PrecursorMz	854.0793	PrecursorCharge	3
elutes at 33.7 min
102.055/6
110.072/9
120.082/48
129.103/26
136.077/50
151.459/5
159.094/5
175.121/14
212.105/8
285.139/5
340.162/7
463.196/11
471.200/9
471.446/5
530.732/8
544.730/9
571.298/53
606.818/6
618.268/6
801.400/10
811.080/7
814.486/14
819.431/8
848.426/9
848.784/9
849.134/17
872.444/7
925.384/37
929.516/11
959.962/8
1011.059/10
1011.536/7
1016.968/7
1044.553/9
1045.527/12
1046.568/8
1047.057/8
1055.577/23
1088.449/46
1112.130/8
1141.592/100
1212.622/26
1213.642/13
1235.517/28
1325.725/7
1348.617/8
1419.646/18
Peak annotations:
ion	m/z
y10	1141.592
y10++	571.298
imm Y	136.077
imm F	120.082
b10	1088.449
b9	925.384
b11	1235.517
y11	1212.622
b13	1419.646
y1	175.121
y7	814.486
y19++	1045.527
y8	929.516
b9++	463.196
imm H	110.072
y9	1044.553
b10++	544.730
b4	471.200
int. PN	212.105
b12	1348.617
y12	1325.725
y11++	606.818
b11++	618.268
imm E	102.055
b2	285.139
Proposed sequence: HFADPNEGGYFLAPDDGEQLLVR (confidence 99%)
Modified residues: none | Monoisotopic mass: 2559.2030 Da | Precursor mass error: +5.1 ppm | Share of listed intensity explained: 72% | Cleavages seen: 11 of 22 | Protein: Thioredoxin domain-containing protein (C3Y92_11335, A0A4P6HKX5) | Location: 522-544 | Measured neutral mass: 2559.216 Da | Residues the ladder does not order: H1-F2, A3-D4, P5-G9, G17-V22

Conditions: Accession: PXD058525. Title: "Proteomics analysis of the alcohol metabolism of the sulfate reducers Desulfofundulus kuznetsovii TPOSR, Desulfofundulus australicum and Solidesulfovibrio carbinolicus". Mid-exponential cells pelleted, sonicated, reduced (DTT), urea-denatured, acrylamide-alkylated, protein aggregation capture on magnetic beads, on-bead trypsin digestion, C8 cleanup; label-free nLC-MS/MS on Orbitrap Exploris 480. The proteins had been digested by trypsin. Instrument and fragmentation method: Orbitrap Exploris 480, HCD.